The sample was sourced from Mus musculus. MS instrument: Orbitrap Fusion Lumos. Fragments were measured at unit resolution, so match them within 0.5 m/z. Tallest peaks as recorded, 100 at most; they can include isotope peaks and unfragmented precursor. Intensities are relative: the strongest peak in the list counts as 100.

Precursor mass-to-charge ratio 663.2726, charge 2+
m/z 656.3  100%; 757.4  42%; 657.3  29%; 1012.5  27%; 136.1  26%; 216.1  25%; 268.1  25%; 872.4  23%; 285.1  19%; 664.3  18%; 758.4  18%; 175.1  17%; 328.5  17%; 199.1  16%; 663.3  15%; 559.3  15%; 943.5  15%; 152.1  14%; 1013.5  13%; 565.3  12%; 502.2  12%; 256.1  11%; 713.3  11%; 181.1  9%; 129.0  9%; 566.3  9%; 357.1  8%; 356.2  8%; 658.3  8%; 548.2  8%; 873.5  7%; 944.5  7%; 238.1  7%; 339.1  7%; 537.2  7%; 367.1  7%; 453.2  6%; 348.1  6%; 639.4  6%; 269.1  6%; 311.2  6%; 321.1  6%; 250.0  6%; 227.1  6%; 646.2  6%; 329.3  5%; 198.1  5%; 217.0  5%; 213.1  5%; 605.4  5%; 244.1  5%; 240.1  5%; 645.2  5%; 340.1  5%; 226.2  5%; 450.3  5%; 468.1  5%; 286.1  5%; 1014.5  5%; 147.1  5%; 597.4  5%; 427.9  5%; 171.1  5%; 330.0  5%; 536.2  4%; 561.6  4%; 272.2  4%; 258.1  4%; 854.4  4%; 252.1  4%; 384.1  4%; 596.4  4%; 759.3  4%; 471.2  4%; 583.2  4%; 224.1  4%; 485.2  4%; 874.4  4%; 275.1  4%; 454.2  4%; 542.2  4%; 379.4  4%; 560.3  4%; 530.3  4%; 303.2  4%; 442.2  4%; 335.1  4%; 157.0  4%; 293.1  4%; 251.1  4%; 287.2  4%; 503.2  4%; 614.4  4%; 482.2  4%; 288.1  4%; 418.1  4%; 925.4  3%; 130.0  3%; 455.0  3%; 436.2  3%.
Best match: SQS[Phospho]ADTPGPTER, probability 0.99
Mods: phosphorylation on S3 | Calculated monoisotopic mass: 1324.5296 Da | Mass error: +0.8 ppm | Source protein: Homer protein homolog 3 (Homer3, Q99JP6) | Location: 157-168 | Species: Mus musculus | Observed mass: 1324.531 Da | Order taken from the database: S1-Q2, P9-E11
Explained peaks:
- 175.1: y1
- 198.1: b2-H2O
- 199.1: b2-NH3
- 216.1: b2
- 285.1: b3-H3PO4
- 356.2: b4-H3PO4
- 436.2: b4-H2O
- 454.2: b4
- 471.2: b5-H3PO4
- 485.2: y4-NH3
- 502.2: y4
- 503.2: y4+i
- 559.3: y5
- 560.3: y5+i
- 656.3: y6
- 657.3: y6+i
- 757.4: y7
- 758.4: y7+i
- 854.4: y8-H2O
- 872.4: y8
- 873.5: y8+i
- 925.4: y9-H2O
- 943.5: y9
- 944.5: y9+i
- 1012.5: y10-H3PO4
- 1013.5: y10-H3PO4+i